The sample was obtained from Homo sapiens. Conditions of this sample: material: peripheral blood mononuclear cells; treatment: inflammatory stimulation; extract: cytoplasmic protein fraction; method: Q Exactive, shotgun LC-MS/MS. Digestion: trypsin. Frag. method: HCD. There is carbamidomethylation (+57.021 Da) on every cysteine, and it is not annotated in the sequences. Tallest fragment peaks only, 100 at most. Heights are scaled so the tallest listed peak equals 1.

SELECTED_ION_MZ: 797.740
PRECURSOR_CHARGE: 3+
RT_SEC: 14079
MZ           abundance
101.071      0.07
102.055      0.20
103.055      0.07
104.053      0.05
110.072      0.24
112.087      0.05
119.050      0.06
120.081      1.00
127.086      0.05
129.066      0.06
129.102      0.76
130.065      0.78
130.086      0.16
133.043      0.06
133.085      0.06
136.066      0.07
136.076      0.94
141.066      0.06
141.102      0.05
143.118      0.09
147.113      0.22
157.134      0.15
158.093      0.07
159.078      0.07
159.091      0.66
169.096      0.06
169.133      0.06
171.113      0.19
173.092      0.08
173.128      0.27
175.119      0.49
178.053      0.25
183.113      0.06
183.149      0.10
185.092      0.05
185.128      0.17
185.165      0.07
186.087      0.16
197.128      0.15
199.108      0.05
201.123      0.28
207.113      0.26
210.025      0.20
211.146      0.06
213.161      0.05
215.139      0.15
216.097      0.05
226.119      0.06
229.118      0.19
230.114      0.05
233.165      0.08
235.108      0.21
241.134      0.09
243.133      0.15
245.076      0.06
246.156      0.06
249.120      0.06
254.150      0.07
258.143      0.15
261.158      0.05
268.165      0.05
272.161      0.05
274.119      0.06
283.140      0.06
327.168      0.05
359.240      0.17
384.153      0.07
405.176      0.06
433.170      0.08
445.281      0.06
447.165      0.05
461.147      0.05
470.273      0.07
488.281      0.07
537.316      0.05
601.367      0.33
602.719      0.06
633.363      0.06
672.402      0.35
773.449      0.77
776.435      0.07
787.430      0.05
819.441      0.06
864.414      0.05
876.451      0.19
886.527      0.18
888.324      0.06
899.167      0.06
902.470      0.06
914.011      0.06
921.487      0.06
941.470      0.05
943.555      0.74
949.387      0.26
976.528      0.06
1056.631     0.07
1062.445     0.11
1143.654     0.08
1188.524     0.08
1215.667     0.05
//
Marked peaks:
| m/z | ion |
|---|---|
| 175.119 | y1 +R |
| 246.156 | y2 +A |
| 359.240 | y3 +L |
| 488.281 | y4 +E |
| 601.367 | y5 +I |
| 672.402 | y6 +A |
| 773.449 | y7 +T |
| 886.527 | y8 +I |
| 943.555 | y9 +G |
| 1056.631 | y10 +L |
| 433.170 | b4 |
| 949.387 | b9 |
| 158.093 | y1-NH3 |
| 470.273 | y4-H2O |
| 914.011 | y17-NH3 2+ |
| 405.176 | a4 |
| 254.150 | int(GIT-H2O) |
| 258.143 | int(SLG) |
| 272.161 | int(GIT) |
| 101.071 | imm Q |
| 102.055 | imm E |
| 112.087 | imm R-NH3 |
| 136.076 | imm Y |
| 159.091 | imm W |
Top candidate: (-17.03)-QSAYDSKADIWSLGITAIELAR (90%)
PTMs: cyclisation to pyroglutamate on the N-terminus
Calculated mass: 2390.2118 Da
Matched intensity: 39%
From protein: Serine/threonine-protein kinase 24 (STK24, Q9Y6E0)
Organism: Homo sapiens
Measured neutral mass: 2390.198 Da